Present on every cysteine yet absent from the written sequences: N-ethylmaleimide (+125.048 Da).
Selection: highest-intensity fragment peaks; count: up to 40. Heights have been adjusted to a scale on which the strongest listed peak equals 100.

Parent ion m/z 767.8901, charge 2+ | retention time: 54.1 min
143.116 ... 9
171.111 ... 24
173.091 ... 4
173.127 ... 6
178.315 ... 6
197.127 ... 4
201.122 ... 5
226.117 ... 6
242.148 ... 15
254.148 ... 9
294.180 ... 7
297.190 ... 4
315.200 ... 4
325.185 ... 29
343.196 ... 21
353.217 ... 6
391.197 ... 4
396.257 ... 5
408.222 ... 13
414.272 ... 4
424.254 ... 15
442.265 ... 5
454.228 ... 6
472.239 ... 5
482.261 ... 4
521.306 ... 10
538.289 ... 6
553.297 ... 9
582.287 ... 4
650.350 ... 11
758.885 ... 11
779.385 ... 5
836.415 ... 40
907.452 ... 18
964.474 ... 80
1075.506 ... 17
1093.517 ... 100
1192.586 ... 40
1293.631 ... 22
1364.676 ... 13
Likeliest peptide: VAATVEGAGEELNFK, 0.99
Chemical formula: C67H107N17O24 | Cleavages seen: 12 of 14 | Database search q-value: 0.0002 | Taxon: Rhodotorula toruloides | Measured neutral mass: 1533.766 Da | Residues whose order the peaks leave open: V1-A2, F14-K15
Ion assignments: 143.116 a2, 171.111 b2, 173.091 internal AT, 173.127 internal TV-CO, 201.122 internal TV, 242.148 b3, 294.180 y2, 315.200 a4, 325.185 b4-H2O, 343.196 b4, 391.197 y3-NH3, 408.222 y3, 414.272 a5, 424.254 b5-H2O, 442.265 b5, 454.228 y8++, 521.306 y4, 553.297 b6-H2O, 650.350 y5, 758.885 precursor-H2O++, 779.385 y6, 836.415 y7, 907.452 y8, 964.474 y9, 1075.506 y10-H2O, 1093.517 y10, 1192.586 y11, 1293.631 y12, 1364.676 y13

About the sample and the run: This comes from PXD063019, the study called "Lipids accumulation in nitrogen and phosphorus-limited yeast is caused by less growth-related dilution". Species in the dataset: Yarrowia lipolytica and Rhodotorula toruloides. Digestion of the proteins employed trypsin. The spectra were recorded with HCD fragmentation.